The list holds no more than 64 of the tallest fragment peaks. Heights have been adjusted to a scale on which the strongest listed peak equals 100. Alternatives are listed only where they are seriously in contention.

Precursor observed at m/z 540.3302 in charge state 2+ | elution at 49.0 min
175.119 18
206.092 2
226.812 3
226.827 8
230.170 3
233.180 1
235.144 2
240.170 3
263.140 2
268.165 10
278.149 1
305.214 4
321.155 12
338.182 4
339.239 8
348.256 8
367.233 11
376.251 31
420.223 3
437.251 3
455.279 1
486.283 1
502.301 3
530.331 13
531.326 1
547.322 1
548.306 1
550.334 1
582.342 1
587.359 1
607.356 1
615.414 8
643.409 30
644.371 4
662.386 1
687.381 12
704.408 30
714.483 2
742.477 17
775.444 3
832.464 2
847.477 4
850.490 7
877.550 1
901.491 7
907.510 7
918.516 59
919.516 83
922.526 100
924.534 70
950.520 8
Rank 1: (tmtpro)-APGIVYR, 99%
Modifications: a TMTpro tag on the N-terminus
Molecular formula: C44[13C]7H83N11[15N]2O12
Matched intensity: 33%
Cleavages seen: 6 of 6
Organism: Bdellovibrio bacteriovorus
Neutral mass: 1078.646 Da
Order not shown by the fragments: none
Identified fragments:
mz,ion
175.12,y1
268.17,int(PGI)
305.21,intact tag
321.16,y2-NH3
338.18,y2
348.26,a1
367.23,int(PGIV)
376.25,b1
420.22,y3-NH3
437.25,y3
531.33,parent-H2O^2
550.33,y4
607.36,y5
615.41,a4
643.41,b4
687.38,y6-NH3
704.41,y6
714.48,a5
742.48,b5

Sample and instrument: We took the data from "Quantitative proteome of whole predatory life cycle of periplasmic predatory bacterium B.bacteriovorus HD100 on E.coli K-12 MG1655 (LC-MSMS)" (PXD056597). The sample was prepared from Bdellovibrio bacteriovorus HD100. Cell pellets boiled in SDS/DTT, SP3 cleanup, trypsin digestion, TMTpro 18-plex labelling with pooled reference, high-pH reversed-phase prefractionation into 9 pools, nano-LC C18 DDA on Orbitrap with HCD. Sample conditions: strain: HD100 and K-12 MG1655; material: cell pellet; genotype: wild type; medium: Ca/HEPES buffer. For digestion, trypsin was used. The mass spectrometer used for acquisition was Orbitrap Fusion Lumos.